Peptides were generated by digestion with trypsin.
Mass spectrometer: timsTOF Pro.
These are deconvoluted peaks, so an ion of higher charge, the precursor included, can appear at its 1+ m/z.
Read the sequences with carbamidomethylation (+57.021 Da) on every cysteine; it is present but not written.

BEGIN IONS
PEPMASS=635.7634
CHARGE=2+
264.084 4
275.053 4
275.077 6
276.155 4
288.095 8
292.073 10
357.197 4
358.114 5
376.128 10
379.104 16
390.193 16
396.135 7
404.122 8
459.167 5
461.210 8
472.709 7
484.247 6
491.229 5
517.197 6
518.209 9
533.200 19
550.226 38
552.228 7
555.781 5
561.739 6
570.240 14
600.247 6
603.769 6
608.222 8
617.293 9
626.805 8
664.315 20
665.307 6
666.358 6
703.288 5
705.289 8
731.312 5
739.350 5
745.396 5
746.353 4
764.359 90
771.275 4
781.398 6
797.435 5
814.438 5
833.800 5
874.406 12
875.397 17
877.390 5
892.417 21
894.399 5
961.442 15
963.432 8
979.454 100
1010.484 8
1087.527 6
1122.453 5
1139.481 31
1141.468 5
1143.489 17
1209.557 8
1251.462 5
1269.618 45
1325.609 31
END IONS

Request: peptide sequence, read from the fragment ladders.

The precursor m/z of 635.7634 at charge 2+ translates to a neutral mass of 1269.512 Da.

y series, read from the C-terminus, starting from water plus a proton (19.018):
y2 276.155: +257.137 = a gap consistent with E + K, or R + T
y3 390.193: +114.038 = N
y4 550.226: +160.033 = C(+57.02)
y6 764.359: +214.133 = a gap consistent with L/I + T
y7 892.417: +128.058 = Q
y8 979.454: +87.037 = S
y9 1139.481: +160.027 = C(+57.02)
Last y ion to MH+: 131.04 = M

b series from the N-terminal end, starting value H+ (1.007):
b(n) 379.104: +378.097 = a gap, not read here
b(n) 608.222: +229.118 = a gap consistent with Q + T

Across the two ladders, b 608.222 to the complement of y 764.359: 101.05 = T
Across the two ladders, b 608.222 to the complement of y 550.226: 113.08 = L/I

That gives MCSQTLCN{257.137}; these steps do not settle the rest. Each L may be isoleucine.

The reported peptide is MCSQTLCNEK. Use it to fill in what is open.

257.137 Da is EK, whose residues add up to 257.138.
The peptide's calculated mass is 1269.515 Da.

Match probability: 99%
Fragment assignments: {"a2": 264.084, "y2": 276.155, "internal CSQ-H2O": 358.114, "internal CSQ": 376.128, "b3": 379.104, "y3": 390.193, "internal CNE": 404.122, "y4-NH3": 533.200, "y4": 550.226, "y9-NH3 2+": 561.739, "y9 2+": 570.240, "b5": 608.222, "b6-H2O": 703.288, "y6-H2O": 746.353, "y6": 764.359, "y7-H2O": 874.406, "y7-NH3": 875.397, "y7": 892.417, "y8-H2O": 961.442, "y8": 979.454, "y9-NH3": 1122.453, "y9": 1139.481}